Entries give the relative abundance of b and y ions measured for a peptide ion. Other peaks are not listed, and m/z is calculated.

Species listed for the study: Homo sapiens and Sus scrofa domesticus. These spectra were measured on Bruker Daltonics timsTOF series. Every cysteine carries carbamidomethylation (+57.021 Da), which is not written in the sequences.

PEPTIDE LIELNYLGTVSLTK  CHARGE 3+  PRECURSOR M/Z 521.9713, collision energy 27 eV
356.22 : 55 "b3"
448.28 : 76 "y4"
469.30 : 68 "b4"
547.34 : 41 "y5"
583.34 : 51 "b5"
648.39 : 85 "y6"
705.41 : 100 "y7"
746.41 : 35 "b6"
818.50 : 21 "y8"
981.56 : 17 "y9"

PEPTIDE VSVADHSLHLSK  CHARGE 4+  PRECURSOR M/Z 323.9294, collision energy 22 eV
347.23 : 48 "y3"
411.24 : 100 "y7++"
484.29 : 56 "y4"
504.27 : 67 "y9++"
684.40 : 50 "y6"
821.46 : 38 "y7"

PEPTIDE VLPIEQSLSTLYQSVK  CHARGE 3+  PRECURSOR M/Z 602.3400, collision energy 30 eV
333.21 : 76 "y3"
369.21 : 95 "y6++"
624.34 : 86 "y5"
627.34 : 63 "y11++"
737.42 : 60 "y6"
767.43 : 55 "b7"
796.93 : 100 "y14++"
838.47 : 98 "y7"
925.50 : 86 "y8"
1068.59 : 69 "b10"
1382.72 : 33 "y12"
1495.80 : 23 "y13"

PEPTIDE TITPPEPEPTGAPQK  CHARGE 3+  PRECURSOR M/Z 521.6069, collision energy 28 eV
349.70 : 51 "y7++"
372.22 : 57 "y3"
510.29 : 60 "b5"
601.33 : 67 "y6"
624.32 : 30 "y12++"
639.33 : 100 "b6"
698.38 : 71 "y7"
827.43 : 45 "y8"
865.43 : 43 "b8"
924.48 : 24 "y9"

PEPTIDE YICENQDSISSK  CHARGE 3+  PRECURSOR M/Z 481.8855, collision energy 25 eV
277.15 : 100 "b2"
321.18 : 81 "y3"
434.26 : 34 "y4"
437.19 : 71 "b3"
521.29 : 72 "y5"
636.32 : 87 "y6"
680.27 : 49 "b5"
764.38 : 42 "y7"
878.42 : 25 "y8"
1010.39 : 36 "b8"

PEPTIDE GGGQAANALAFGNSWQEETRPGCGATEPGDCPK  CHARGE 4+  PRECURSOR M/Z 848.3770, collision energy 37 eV
300.13 : 74 "b4"
371.17 : 54 "b5"
404.20 : 39 "y3"
442.20 : 40 "b6"
519.22 : 45 "y4"
556.25 : 35 "b7"
673.28 : 41 "y13++"
673.30 : 100 "y6"
740.37 : 32 "b9"
802.34 : 58 "y7"
811.41 : 66 "b10"
866.37 : 60 "y16++"
903.39 : 50 "y8"
930.90 : 59 "y17++"
958.47 : 9 "b11"
994.93 : 50 "y18++"
1031.45 : 59 "y10"
1087.97 : 24 "y19++"
1216.57 : 28 "b14"
1217.01 : 38 "y22++"
1244.56 : 23 "b25++"
1290.55 : 39 "y23++"
1295.08 : 8 "b26++"

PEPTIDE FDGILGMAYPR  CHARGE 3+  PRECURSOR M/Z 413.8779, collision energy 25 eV
263.10 : 29 "b2"
272.17 : 100 "y2"
320.12 : 10 "b3"
433.21 : 20 "b4"
435.24 : 28 "y3"
506.27 : 53 "y4"
603.31 : 11 "b6"
637.31 : 34 "y5"
694.33 : 29 "y6"

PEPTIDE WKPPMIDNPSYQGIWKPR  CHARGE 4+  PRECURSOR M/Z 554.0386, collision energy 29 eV
272.17 : 100 "y2"
400.27 : 44 "y3"
509.29 : 7 "b4"
524.29 : 57 "y8++"
586.35 : 44 "y4"
616.33 : 80 "y10++"
640.33 : 50 "b5"
699.43 : 38 "y5"
756.45 : 40 "y6"
868.44 : 19 "b7"
884.51 : 39 "y7"
1047.57 : 53 "y8"
1134.61 : 17 "y9"
1231.66 : 19 "y10"

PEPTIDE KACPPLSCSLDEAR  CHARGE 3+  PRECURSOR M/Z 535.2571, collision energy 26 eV
229.12 : 49 "b4++"
277.64 : 76 "b5++"
345.67 : 84 "y6++"
360.17 : 43 "b3"
375.20 : 40 "y3"
377.70 : 76 "b7++"
425.69 : 82 "y7++"
457.22 : 89 "b4"
469.21 : 91 "y8++"
490.23 : 58 "y4"
554.28 : 79 "b5"
603.31 : 55 "y5"
622.80 : 100 "y11++"
667.36 : 30 "b6"
690.34 : 64 "y6"
754.39 : 66 "b7"
850.37 : 57 "y7"
914.42 : 36 "b8"
937.40 : 53 "y8"
1001.45 : 40 "b9"
1050.49 : 68 "y9"